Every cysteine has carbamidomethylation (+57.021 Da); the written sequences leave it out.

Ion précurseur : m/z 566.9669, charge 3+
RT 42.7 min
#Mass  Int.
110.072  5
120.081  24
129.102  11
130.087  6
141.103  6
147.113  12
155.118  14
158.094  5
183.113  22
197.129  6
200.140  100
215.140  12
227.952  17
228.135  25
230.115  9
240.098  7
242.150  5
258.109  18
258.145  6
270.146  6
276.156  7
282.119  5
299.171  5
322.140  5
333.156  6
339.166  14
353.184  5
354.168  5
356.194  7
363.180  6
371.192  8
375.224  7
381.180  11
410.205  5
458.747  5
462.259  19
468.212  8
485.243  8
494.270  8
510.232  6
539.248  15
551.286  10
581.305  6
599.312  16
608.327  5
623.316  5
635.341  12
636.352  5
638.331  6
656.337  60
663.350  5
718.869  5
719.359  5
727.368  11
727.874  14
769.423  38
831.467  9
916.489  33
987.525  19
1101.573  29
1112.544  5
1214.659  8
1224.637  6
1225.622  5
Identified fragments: a2 (200.14); y6 (656.34); y7 (769.42); y8 (916.49); y10 (1101.57); b2 (228.14); immonium F (120.08); y9 (987.53); y4 (462.26); internal QE (258.11); y5 (599.31); y13-NH3++ (727.87); b3-NH3 (339.17); y1 (147.11); y1-H2O (129.10); y13-H2O++ (727.37); y10++ (551.29); internal QE-CO (230.12); internal LQE (371.19); y9++ (494.27); b4 (485.24); y11 (1214.66); b4-NH3 (468.21); internal QE-H2O (240.10); y3 (375.22); y2 (276.16); b3 (356.19); y5-H2O (581.31); y6-H2O (638.33); y2-H2O (258.15); internal NAF (333.16); y1-NH3 (130.09); y8++ (458.75); internal LQE-H2O (353.18); internal LQ (242.15); internal INA (299.17); internal GHS (282.12); y12-H2O++ (663.35); immonium H (110.07)
Peptide: NLQEINAFIGHSVEK, confident
Modified residues: none
Formula: C75H119N21O24
Theoretical neutral mass: 1697.8737 Da
Precursor error: +3.0 ppm
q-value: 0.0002
Neutral mass: 1697.879 Da

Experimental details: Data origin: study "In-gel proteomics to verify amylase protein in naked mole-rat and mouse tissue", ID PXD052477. Species in the dataset: Mus musculus and Heterocephalus glaber. Sample conditions: extract: in-gel tryptic digest. Protease used: trypsin. Mass spectrometer Orbitrap Exploris 480, fragmentation HCD.